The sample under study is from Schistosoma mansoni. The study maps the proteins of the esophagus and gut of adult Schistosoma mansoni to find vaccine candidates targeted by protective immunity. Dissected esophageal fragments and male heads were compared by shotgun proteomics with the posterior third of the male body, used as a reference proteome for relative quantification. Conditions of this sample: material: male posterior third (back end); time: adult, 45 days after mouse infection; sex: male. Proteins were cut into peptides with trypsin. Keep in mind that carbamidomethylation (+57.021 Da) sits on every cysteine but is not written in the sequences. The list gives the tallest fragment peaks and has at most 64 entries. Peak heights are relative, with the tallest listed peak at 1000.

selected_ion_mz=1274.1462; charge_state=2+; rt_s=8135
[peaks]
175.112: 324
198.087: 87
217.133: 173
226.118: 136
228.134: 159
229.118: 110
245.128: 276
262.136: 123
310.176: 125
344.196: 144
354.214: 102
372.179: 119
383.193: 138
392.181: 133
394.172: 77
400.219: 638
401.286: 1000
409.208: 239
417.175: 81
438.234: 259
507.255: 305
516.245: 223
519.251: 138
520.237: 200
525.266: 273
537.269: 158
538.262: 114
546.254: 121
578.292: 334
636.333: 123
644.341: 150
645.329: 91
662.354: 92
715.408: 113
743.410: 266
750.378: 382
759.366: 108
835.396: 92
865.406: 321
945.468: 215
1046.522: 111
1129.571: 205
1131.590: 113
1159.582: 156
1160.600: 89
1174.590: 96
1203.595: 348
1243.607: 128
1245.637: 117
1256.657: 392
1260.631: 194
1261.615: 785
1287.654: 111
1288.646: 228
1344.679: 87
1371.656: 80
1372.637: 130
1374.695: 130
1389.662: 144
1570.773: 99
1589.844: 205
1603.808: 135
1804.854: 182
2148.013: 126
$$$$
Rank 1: KVGDPFVSDTIQGPQIDNVQFDK [strong, 90%]
Mods: none | Molecular formula: C113H175N29O38 | Monoisotopic mass: 2546.2653 Da | Precursor error: +4.9 ppm | Bonds covered: 14 of 22 | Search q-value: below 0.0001 | Precursor neutral mass: 2546.278 Da | Residues the ladder does not order: K1-D4, P5-F6, S8-D9, P14-I16, D22-K23
Ions assigned: 262.136 y2, 344.196 int PFV, 383.193 b4-NH3, 392.181 y3-NH3, 400.219 b4, 409.208 y3, 417.175 int GDPF, 519.251 y4-H2O, 520.237 y4-NH3, 537.269 y4, 546.254 int PFVSD, 636.333 y5, 644.341 b6, 743.410 b7, 750.378 y6, 865.406 y7, 945.468 b9, 1046.522 b10, 1159.582 b11, 1203.595 y10, 1243.607 y11-NH3, 1260.631 y11, 1287.654 b12, 1344.679 b13, 1371.656 y12-NH3, 1804.854 y16